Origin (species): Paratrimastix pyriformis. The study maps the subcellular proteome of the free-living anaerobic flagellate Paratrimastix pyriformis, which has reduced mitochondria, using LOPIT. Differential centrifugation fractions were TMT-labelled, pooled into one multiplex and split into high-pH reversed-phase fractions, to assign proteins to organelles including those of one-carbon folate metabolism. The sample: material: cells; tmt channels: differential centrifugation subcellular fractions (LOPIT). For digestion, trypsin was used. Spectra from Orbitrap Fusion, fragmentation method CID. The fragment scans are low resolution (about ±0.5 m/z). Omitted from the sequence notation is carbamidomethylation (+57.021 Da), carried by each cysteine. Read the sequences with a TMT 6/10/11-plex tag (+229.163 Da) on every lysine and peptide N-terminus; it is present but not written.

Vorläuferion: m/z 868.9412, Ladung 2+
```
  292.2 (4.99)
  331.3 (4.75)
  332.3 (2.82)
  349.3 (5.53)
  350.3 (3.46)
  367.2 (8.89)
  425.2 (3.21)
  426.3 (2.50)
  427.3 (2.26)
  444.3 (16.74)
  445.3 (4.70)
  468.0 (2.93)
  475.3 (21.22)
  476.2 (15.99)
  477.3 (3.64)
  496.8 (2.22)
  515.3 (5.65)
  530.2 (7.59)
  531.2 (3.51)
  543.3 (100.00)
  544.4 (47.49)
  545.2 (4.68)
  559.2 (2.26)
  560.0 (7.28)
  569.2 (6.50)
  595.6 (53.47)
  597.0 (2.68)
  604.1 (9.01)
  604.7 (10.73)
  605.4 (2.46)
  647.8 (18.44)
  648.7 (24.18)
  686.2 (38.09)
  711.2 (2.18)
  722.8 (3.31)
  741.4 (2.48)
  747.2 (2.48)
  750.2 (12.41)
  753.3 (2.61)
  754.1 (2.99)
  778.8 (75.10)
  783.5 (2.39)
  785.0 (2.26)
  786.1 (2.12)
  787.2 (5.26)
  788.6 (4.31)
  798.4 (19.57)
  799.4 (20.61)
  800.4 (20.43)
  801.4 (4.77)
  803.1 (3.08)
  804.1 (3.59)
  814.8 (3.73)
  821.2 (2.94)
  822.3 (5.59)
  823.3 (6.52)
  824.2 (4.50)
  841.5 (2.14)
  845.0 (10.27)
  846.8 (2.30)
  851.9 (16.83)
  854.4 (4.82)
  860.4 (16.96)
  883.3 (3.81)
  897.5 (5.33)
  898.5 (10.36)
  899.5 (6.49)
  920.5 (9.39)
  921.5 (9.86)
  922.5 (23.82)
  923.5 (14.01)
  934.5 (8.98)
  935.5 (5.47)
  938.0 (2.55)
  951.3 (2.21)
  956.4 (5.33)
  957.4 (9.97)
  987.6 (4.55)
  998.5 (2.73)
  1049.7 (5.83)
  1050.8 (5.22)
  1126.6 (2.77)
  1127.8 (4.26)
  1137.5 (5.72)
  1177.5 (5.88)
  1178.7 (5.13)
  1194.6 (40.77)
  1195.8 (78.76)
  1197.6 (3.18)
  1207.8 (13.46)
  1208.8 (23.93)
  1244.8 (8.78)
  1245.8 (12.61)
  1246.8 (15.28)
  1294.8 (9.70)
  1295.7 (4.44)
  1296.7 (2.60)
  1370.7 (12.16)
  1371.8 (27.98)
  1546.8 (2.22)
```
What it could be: {"TLVPFFDSAYQGY": "confident, 99%"}
Molecular formula: C81[13C]4H118N15[15N]O23; Matched intensity: 27%; Bonds covered: 7 of 12; Species: Paratrimastix pyriformis; Neutral mass: 1735.868 Da; Termini: one end was not made by the enzyme
Fragment assignments: [(331.3, "b1"), (349.3, "y3-H2O"), (367.2, "y3"), (444.3, "b2"), (445.3, "b2 M+1"), (515.3, "a3"), (530.2, "y4"), (531.2, "y4 M+1"), (543.3, "b3"), (544.4, "b3 M+1"), (934.5, "b6"), (935.5, "b6 M+1"), (1049.7, "b7"), (1177.5, "y10-NH3"), (1178.7, "y10-NH3 M+1"), (1194.6, "y10"), (1207.8, "b9"), (1370.7, "b10")]